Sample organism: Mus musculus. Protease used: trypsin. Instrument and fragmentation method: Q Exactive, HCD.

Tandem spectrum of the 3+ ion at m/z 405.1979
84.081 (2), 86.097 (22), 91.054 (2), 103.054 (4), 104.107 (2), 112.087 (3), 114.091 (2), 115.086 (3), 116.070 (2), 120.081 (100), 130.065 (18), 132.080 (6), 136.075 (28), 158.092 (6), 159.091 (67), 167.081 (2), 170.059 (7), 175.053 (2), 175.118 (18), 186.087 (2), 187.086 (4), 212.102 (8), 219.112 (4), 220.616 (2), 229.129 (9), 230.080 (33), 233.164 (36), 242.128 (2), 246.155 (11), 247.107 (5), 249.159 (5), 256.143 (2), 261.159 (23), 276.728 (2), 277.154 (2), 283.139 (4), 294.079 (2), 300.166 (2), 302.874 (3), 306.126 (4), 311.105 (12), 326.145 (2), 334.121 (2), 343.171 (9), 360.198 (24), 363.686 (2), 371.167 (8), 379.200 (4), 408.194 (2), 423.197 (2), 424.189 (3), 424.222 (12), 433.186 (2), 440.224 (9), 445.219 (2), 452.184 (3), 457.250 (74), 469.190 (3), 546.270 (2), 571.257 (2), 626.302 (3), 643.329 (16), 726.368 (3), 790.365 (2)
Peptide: FLYM[Oxidation]WPNAR
Match probability: 0.99
PTMs: oxidation on M4
Chemical formula: C58H80N14O13S
Error: -2.6 ppm
Bond coverage: 7 of 8
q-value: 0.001
Source protein: Methylcrotonoyl-CoA carboxylase beta chain, mitochondrial (Mccc2, Q3ULD5)
Species: Mus musculus
Peak annotations: immonium L/I = 86.097, immonium R-NH3 = 112.087, immonium F = 120.081, immonium Y = 136.075, y1-NH3 = 158.092, immonium W = 159.091, y1 = 175.118, int(NA) = 186.087, int(PN) = 212.102, y4-NH3(2+) = 220.616, y4(2+) = 229.129, a2 = 233.164, y2 = 246.155, int(LY-CO) = 249.159, b2 = 261.159, int(LY) = 277.154, int(PNA) = 283.139, int(M[Oxidation]W-CO) = 306.126, int(YM[Oxidation]) = 311.105, int(M[Oxidation]W) = 334.121, y3-NH3 = 343.171, y3 = 360.198, int(LYM[Oxidation]) = 424.189, b3 = 424.222, y4-NH3 = 440.224, y4 = 457.250, b4 = 571.257, y5-NH3 = 626.302, y5 = 643.329, y6-CH4SO = 726.368, y6 = 790.365